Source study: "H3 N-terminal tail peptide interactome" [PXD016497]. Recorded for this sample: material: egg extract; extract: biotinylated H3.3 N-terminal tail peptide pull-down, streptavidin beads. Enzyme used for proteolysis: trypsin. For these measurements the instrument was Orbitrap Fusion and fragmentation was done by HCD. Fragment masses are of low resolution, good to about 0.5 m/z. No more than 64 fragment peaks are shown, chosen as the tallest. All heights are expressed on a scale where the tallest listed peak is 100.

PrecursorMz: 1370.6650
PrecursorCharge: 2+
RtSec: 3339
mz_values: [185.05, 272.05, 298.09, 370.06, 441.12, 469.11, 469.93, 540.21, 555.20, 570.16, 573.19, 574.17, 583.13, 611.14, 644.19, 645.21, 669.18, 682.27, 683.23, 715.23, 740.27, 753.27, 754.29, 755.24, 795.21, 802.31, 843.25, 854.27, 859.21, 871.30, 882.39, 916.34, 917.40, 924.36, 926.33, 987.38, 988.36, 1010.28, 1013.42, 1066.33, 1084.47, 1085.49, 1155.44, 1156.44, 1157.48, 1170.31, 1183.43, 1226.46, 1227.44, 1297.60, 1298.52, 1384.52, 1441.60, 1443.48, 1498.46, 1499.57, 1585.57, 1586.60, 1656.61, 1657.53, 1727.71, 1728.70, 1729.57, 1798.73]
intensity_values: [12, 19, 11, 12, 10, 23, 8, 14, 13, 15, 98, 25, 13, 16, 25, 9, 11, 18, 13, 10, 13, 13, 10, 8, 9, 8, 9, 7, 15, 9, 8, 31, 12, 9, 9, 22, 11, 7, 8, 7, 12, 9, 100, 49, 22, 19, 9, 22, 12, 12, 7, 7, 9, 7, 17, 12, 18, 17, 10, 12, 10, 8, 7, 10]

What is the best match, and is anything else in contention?
LASMPSGGAVAAAASGGSAAPAAGGSAAPAEEK
Probability: 99%

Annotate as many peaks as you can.
185.05,b2+
272.05,b3+
555.20,y5-H2O+
573.19,y5+
574.17,y5+ 13C
644.19,b7+ or y6+
715.23,y7+
802.31,y8+
843.25,a10+
854.27,b10-NH3+
859.21,y9+
871.30,b10+
916.34,y10+
917.40,y10+ 13C
924.36,b11-H2O+
926.33,y23-H2O++
987.38,y11+
988.36,y11+ 13C
1013.42,b12+
1066.33,b13-H2O+
1084.47,b13+
1085.49,b13+ 13C
1155.44,y13+ or b14+
1226.46,y14+
1227.44,y14+ 13C
1297.60,y15+
1298.52,y15+ 13C
1384.52,y16+
1441.60,y17+
1443.48,b18+
1498.46,y18+
1499.57,y18+ 13C
1585.57,y19+ or b20+
1656.61,y20+
1657.53,y20+ 13C
1727.71,y21+
1728.70,y21+ 13C
1798.73,y22+